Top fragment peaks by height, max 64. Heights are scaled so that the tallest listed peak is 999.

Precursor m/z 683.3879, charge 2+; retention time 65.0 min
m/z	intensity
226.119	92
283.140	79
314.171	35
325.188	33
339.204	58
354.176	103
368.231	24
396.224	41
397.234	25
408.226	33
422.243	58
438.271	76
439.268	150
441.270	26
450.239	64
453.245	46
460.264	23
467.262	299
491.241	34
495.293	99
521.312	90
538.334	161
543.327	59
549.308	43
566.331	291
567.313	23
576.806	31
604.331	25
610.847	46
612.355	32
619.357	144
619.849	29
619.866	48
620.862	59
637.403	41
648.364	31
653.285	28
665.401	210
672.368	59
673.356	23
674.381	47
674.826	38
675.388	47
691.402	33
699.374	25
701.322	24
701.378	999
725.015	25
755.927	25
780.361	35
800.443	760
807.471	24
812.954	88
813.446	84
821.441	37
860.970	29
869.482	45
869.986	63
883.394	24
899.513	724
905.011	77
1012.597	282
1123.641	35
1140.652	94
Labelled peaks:
491.24 → y4
604.33 → y5
701.38 → y6
800.44 → y7
899.51 → y8
1012.60 → y9
1140.65 → y10
619.36 → y11(2+)
226.12 → b3
354.18 → b4
467.26 → b5
566.33 → b6
665.40 → b7
1123.64 → y10-NH3
610.85 → y11-NH3(2+)
450.24 → b5-NH3
549.31 → b6-NH3
648.36 → b7-NH3
439.27 → a5
538.33 → a6
637.40 → a7
674.38 → prec-H2O(2+)
283.14 → GPQ internal
339.20 → PQL internal
396.22 → GPQL internal
438.27 → PQLV internal
Potential peptides:
  AGPQLVVPLMNAR | 99%
Modifications: none
Formula: C60H104N18O16S
Calculated monoisotopic mass: 1364.7598 Da
Share of listed intensity explained: 75%
Bonds covered: 8 of 12
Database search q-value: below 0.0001
Measured neutral mass: 1364.761 Da

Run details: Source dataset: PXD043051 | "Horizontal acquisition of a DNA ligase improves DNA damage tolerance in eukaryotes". Species sampled: Adineta vaga. Experimental condition: material: whole animal soluble protein extract. Proteins were cut into peptides with trypsin. For these measurements the instrument was timsTOF Pro.